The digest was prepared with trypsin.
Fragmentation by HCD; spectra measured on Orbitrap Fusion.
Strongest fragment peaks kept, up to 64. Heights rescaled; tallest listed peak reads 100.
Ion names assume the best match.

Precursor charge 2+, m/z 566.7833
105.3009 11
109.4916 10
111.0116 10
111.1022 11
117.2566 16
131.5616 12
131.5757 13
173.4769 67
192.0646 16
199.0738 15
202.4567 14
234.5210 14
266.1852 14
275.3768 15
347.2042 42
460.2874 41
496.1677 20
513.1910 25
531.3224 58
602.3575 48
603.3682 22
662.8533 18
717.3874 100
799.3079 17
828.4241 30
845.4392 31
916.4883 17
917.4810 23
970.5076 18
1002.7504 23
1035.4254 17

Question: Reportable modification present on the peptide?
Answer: No reportable modification.

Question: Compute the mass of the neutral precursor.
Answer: 1131.552 Da = 2 × (m/z − 1.00728).

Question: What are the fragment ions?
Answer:
ion	m/z
y3 +TAR	347.2042
y4 +L	460.2874
y5 +A	531.3224
y6 +A	602.3575
y7 +D	717.3874
y8 +Q	845.4392
y9 +A	916.4883
y8-NH3	828.4241
b2-H2O	199.0738
b5-H2O	513.1910

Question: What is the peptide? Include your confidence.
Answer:
1. ESAQDAALTAR: 0.99

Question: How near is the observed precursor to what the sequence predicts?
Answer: Error 0.0 ppm vs. calculated m/z 566.7833.

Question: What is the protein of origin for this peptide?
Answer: MSP domain-containing protein (scs2, B6K3I5), residues 434 to 444.